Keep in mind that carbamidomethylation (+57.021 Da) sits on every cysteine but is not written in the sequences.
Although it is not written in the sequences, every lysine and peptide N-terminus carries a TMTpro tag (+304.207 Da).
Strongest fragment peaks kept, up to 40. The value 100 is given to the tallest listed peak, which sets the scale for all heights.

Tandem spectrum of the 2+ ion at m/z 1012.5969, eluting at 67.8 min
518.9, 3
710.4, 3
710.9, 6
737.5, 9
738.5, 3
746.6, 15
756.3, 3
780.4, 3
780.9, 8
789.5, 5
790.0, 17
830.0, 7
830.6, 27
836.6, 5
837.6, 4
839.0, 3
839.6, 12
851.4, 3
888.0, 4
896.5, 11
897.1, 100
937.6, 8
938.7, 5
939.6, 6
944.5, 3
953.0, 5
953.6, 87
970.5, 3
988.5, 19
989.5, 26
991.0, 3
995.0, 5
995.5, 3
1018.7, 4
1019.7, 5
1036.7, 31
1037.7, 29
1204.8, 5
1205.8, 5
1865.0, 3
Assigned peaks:
| m/z | ion |
|---|---|
| 988.5 | y11 |
| 737.5 | b1 |
| 836.6 | b2 |
| 937.6 | b3 |
| 1036.7 | b4 |
| 1204.8 | b6 |
| 789.5 | b11²⁺ |
| 839.0 | b12²⁺ |
| 896.5 | b13²⁺ |
| 970.5 | y11-H2O |
| 1018.7 | b4-H2O |
| 1019.7 | b4-NH3 |
| 780.9 | b11-NH3²⁺ or b11-H2O²⁺ |
| 738.5 | b1 isotope |
| 837.6 | b2 isotope |
| 938.7 | b3 isotope |
Best match: KVTVPAGGTASVDLT
Confidence in the match: high
Close rivals: none found
Mods: only the fixed ones; Molecular formula: C77[13C]14H156N18[15N]4O28; Calculated mass: 2023.1811 Da; Matched intensity: 25%; Cleavages seen: 8 of 14; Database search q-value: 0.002; Measured neutral mass: 2023.179 Da; Termini: one end was not made by the enzyme

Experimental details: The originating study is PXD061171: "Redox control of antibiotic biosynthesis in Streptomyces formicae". Source species: Streptomyces formicae. Sample conditions: material: whole-cell biomass; medium: SFM agar; time: 5 days growth. Cleaved with trypsin. Spectra were recorded on Orbitrap Eclipse using CID fragmentation. Expect fragment mass errors of up to 0.5 m/z.